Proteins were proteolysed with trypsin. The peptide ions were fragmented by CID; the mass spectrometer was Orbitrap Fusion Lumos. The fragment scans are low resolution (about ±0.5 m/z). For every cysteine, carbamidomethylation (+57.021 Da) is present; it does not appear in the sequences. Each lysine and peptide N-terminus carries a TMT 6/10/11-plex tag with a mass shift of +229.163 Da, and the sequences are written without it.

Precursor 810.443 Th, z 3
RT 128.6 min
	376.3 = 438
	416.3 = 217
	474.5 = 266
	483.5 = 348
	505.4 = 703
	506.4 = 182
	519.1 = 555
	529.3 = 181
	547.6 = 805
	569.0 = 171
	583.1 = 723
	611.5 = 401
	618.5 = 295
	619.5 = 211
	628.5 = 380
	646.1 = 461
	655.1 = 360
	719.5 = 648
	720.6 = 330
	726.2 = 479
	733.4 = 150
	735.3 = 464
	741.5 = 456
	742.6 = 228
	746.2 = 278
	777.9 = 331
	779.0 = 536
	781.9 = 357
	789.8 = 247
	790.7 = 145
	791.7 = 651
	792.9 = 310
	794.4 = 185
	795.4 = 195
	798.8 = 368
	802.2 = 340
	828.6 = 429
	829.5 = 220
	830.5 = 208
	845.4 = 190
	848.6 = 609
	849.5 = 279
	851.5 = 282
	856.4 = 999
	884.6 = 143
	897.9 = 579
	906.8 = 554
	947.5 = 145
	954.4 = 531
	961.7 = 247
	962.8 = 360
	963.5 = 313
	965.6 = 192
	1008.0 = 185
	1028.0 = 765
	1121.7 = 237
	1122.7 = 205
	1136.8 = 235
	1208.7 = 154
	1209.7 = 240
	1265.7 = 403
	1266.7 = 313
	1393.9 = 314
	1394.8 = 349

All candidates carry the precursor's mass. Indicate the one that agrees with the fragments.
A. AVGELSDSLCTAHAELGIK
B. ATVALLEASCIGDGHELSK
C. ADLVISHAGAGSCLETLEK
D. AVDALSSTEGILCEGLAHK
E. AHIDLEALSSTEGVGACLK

It is C, ADLVISHAGAGSCLETLEK.

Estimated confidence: 99%
Annotation:
y1: 376.3
b2: 416.3
b7 2+: 483.5
y2: 505.4
y2 13C: 506.4
b8 2+: 519.1
b3: 529.3
b9 2+: 547.6
b10 2+: 583.1
b11 2+: 611.5
y3: 618.5
b4: 628.5
b12 2+: 655.1
y4: 719.5
y4 13C: 720.6
b13 2+: 735.3
b5: 741.5
b5 13C: 742.6
b14 2+: 791.7
b6: 828.6
b6 13C: 829.5
y14 2+: 845.4
y5: 848.6
y5 13C: 849.5
b15 2+: 856.4
b16 2+: 906.8
y6: 961.7
b7: 965.6
y17 2+: 1008.0
b18 2+: 1028.0
y7: 1121.7
y7 13C: 1122.7
y8: 1208.7
y9: 1265.7
y9 13C: 1266.7
y11: 1393.9